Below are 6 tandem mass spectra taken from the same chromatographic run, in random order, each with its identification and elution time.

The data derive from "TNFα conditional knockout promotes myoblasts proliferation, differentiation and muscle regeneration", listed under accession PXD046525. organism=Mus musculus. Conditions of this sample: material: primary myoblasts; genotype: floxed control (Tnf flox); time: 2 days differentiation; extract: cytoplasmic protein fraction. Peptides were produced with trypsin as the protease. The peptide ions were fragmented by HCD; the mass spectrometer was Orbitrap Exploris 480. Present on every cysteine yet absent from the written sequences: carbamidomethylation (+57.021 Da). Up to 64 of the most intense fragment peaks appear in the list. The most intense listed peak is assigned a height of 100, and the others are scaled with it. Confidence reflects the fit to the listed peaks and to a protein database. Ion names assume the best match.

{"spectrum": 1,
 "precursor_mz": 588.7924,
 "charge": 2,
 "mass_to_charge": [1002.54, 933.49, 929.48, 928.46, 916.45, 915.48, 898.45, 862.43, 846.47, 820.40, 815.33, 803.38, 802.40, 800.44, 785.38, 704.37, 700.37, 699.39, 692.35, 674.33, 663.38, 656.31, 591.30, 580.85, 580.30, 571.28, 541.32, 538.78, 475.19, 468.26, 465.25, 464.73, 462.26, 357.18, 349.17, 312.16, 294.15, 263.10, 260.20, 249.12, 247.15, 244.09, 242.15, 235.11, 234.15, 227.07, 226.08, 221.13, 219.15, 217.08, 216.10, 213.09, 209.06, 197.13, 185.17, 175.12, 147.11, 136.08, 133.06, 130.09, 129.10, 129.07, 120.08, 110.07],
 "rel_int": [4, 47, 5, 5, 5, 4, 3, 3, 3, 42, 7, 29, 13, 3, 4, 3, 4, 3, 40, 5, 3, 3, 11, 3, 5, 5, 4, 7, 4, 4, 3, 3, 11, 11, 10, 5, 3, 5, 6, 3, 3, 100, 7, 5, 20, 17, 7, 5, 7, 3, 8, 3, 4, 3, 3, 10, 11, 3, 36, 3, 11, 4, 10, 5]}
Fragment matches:
y(1): 147.11
y(2): 234.15
y(3): 349.17
y(4): 462.26
y(5): 591.30
y(6): 692.35
y(7): 820.40
y(8): 933.49
b(2): 244.09
b(3): 357.18
y(1)-H2O: 129.10
y(1)-NH3: 130.09
y(6)-H2O: 674.33
y(7)-H2O: 802.40
y(7)-NH3: 803.38
y(8)-H2O: 915.48
b(2)-H2O: 226.08
b(2)-NH3: 227.07
a(2): 216.10
int(QI): 242.15
Candidate sequences:
- DQIQTELDSK, probability 99%
Retention time: 22.8 min

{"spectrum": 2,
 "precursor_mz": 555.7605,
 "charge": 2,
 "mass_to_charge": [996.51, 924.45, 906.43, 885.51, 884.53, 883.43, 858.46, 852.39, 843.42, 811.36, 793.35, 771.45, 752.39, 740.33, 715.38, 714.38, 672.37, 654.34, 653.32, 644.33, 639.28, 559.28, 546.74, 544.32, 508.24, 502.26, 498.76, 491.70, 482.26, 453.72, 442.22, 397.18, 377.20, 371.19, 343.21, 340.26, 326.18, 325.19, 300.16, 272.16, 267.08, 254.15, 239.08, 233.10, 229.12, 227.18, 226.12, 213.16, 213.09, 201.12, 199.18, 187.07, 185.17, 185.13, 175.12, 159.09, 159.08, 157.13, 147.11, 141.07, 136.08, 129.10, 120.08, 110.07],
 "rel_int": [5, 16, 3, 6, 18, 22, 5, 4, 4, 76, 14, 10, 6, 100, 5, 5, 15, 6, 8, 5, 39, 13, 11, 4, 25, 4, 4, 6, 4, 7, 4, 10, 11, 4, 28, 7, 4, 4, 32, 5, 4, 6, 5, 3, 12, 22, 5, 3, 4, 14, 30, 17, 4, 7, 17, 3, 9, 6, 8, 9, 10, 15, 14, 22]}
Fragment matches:
y(1): 175.12
y(3): 377.20
y(4): 508.24
y(5): 639.28
y(6): 740.33
y(7): 811.36
y(8): 924.45
b(2): 187.07
b(3): 300.16
b(4): 371.19
y(7)-H2O: 793.35
y(7)-H2O++: 397.18
y(8)-H2O: 906.43
y(8)-H2O++: 453.72
a(2): 159.08
a(3): 272.16
int(LA-CO): 157.13
int(LA): 185.13
int(DL-CO): 201.12
int(DL): 229.12
int(TM): 233.10
Candidate sequences:
- ADLATMMAMR, probability 99%
Retention time: 56.9 min

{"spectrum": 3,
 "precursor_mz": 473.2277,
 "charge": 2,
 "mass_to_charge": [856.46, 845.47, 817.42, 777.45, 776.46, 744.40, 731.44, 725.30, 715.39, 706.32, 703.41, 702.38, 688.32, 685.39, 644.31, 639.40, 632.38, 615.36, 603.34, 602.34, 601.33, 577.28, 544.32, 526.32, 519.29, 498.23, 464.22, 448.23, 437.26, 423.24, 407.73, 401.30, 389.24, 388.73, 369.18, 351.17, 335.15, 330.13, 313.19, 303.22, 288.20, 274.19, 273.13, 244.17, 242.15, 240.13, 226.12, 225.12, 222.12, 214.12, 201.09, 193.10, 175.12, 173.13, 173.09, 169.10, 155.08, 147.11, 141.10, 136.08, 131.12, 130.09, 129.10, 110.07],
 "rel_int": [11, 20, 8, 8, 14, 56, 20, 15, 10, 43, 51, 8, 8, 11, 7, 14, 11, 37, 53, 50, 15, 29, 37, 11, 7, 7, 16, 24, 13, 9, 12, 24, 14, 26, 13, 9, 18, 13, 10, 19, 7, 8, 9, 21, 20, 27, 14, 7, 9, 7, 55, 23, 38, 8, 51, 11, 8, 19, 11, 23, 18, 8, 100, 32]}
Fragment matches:
y(1): 175.12
y(2): 335.15
y(3): 448.23
y(4): 577.28
y(5): 706.32
b(2): 240.13
b(3): 369.18
b(4): 498.23
b(2)-H2O: 222.12
b(3)-H2O: 351.17
parent-H2O++: 464.22
Candidate sequences:
- [Gln->pyro-Glu]-QKEEICR, probability 99%
Retention time: 10.3 min

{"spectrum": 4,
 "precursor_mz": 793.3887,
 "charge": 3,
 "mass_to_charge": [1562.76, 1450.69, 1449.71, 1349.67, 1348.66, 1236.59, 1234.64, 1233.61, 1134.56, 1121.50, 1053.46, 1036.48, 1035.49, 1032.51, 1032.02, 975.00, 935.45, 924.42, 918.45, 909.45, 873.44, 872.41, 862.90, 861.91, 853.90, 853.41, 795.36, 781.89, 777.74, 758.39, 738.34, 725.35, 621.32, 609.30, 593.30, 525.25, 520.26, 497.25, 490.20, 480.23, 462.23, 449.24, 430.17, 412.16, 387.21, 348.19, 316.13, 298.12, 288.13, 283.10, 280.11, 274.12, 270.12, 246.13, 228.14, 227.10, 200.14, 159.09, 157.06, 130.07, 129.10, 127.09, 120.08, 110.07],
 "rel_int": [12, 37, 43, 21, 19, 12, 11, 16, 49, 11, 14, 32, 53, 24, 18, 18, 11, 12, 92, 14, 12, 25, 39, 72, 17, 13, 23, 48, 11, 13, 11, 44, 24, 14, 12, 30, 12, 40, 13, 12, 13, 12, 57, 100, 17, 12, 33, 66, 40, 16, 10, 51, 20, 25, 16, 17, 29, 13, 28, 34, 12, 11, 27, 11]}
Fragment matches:
y(3): 348.19
y(4): 449.24
y(6): 621.32
y(7): 758.39
y(8): 872.41
y(9): 1035.49
y(10): 1134.56
y(11): 1233.61
y(12): 1348.66
y(13): 1449.71
y(13)++: 725.35
y(14): 1562.76
y(14)++: 781.89
y(15)++: 861.91
y(16)++: 918.45
y(17)++: 975.00
y(18)++: 1032.02
b(2): 316.13
b(3): 430.17
y(1)-H2O: 129.10
y(15)-NH3++: 853.41
y(16)-H2O++: 909.45
b(2)-H2O: 298.12
b(3)-H2O: 412.16
b(4)-H2O: 525.25
a(2): 288.13
int(NI-CO): 200.14
int(NI): 228.14
int(LC-CO): 246.13
int(LC): 274.12
int(ILC): 387.21
int(CITD): 490.20
imm. H: 110.07
imm. W: 159.09
y(12) iso1: 1349.67
Candidate sequences:
- EWNILCITDVVYNHTATNSK, probability 99%
Retention time: 83.9 min

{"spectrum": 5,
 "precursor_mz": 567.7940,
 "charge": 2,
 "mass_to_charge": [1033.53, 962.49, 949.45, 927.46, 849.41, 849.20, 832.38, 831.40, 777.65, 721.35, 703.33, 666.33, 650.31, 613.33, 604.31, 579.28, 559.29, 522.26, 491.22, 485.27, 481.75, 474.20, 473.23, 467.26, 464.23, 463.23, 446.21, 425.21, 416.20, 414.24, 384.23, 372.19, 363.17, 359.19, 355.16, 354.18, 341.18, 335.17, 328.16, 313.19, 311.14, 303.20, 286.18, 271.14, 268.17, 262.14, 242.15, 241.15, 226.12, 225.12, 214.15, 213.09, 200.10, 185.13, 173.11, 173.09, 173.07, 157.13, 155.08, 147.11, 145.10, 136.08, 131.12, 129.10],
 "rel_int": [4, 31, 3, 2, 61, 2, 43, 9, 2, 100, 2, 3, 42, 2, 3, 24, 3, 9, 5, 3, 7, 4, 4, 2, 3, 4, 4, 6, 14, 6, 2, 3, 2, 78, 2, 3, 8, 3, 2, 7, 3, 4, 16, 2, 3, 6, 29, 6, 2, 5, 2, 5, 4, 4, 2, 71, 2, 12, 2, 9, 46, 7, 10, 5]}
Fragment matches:
y(1): 147.11
y(2): 262.14
y(3): 359.19
y(4): 522.26
y(5): 579.28
y(6): 650.31
y(7): 721.35
y(8): 849.41
y(8)++: 425.21
y(9): 962.49
y(9)++: 481.75
y(10): 1033.53
b(2): 173.09
b(3): 286.18
b(4): 414.24
b(5): 485.27
b(7): 613.33
y(1)-H2O: 129.10
y(3)-H2O: 341.18
y(8)-H2O: 831.40
y(8)-NH3: 832.38
y(8)-H2O++: 416.20
y(9)-NH3++: 473.23
b(2)-H2O: 155.08
b(3)-H2O: 268.17
b(5)-H2O: 467.26
a(2): 145.10
int(AI-CO): 157.13
int(AI): 185.13
int(QA): 200.10
int(PD): 213.09
int(IQ-CO): 214.15
int(IQ): 242.15
int(QAA): 271.14
int(AIQ): 313.19
int(QAAG): 328.16
int(AAGY): 363.17
int(AIQA): 384.23
imm. Y: 136.08
Candidate sequences:
- TAIQAAGYPDK, probability 99%
Retention time: 18.6 min

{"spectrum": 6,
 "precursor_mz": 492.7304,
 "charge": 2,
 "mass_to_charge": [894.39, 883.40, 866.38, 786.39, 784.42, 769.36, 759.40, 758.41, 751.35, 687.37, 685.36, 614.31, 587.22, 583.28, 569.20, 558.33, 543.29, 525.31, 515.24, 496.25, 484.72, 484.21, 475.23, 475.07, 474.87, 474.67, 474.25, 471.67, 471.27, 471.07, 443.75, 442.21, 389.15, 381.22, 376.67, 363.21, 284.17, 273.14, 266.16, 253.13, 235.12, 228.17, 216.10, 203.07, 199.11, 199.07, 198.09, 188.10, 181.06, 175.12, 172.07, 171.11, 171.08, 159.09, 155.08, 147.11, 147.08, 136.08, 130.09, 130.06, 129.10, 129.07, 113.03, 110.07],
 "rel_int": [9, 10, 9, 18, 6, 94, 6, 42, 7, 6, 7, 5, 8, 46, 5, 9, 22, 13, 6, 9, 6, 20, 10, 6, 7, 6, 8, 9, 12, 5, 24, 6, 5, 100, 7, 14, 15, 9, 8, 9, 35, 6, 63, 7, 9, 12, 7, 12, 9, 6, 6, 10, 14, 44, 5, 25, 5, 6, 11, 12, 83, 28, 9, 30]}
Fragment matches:
y(1): 147.11
y(2): 284.17
y(3): 381.22
y(4): 496.25
y(5): 583.28
y(6): 769.36
y(7): 883.40
y(7)++: 442.21
b(2): 216.10
y(1)-H2O: 129.10
y(1)-NH3: 130.09
y(2)-H2O: 266.16
y(3)-H2O: 363.21
y(6)-H2O: 751.35
y(6)-NH3++: 376.67
y(7)-NH3: 866.38
b(2)-H2O: 198.09
b(2)-NH3: 199.07
b(5)-NH3: 587.22
a(2): 188.10
parent-NH3++: 484.21
int(SD): 203.07
int(PH): 235.12
int(WSD): 389.15
imm. H: 110.07
imm. W: 159.09
Candidate sequences:
- TNWSDPHK, probability 99%
Retention time: 9.2 min